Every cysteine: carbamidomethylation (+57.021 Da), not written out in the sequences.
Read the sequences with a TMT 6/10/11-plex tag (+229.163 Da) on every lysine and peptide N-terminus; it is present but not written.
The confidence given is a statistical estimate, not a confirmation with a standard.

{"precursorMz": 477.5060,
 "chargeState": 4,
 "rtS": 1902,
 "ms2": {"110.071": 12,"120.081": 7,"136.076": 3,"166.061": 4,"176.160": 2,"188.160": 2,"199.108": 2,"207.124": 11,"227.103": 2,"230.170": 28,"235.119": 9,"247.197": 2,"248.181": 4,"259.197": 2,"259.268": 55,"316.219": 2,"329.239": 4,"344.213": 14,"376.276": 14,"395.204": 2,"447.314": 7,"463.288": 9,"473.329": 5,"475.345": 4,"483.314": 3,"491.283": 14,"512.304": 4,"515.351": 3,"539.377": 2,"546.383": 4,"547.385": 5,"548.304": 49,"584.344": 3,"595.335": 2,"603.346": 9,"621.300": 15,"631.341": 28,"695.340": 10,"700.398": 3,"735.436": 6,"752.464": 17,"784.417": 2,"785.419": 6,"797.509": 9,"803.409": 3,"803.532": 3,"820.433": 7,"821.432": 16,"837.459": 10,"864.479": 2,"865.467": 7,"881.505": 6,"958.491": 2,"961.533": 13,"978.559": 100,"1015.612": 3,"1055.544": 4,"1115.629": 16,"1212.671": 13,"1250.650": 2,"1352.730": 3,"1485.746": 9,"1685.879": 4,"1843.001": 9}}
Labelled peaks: {"imm H": 110.071, "imm F": 120.081, "imm Y": 136.076, "int PE-28": 199.108, "int PH-28": 207.124, "int PE": 227.103, "tag ion": 230.170, "int PH": 235.119, "a1": 316.219, "b1": 344.213, "y1": 376.276, "a2": 463.288, "b2": 491.283, "y2-17": 515.351, "b3": 548.304, "b4-64": 631.341, "b4": 695.340, "y4-17": 735.436, "y4": 752.464, "y5-17": 864.479, "y5": 881.505, "y6-17": 961.533, "y6": 978.559, "y8": 1212.671, "y10-64": 1352.730}
Peptide candidates:
* NFGM(ox)PHPEGYRK, very high
PTMs: oxidation on M4; Monoisotopic mass: 1905.9925 Da; Share of listed intensity explained: 60%; Bond coverage: 8 of 11; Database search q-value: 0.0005; Protein: Acetyl-coenzyme A carboxylase carboxyl transferase subunit alpha (accA, O34847); Residues: 127-138; Organism: Bacillus subtilis; Precursor neutral mass: 1905.995 Da; Residues whose order the peaks leave open: P5-H6, G9-R11

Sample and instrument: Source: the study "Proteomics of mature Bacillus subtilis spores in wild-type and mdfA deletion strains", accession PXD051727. Sample source (organism): Bacillus subtilis PY79. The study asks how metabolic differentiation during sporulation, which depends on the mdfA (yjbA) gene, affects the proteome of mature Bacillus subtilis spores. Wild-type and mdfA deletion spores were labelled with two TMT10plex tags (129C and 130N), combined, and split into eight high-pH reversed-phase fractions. The proteins underwent trypsin digestion. Spectra were acquired on Orbitrap Fusion.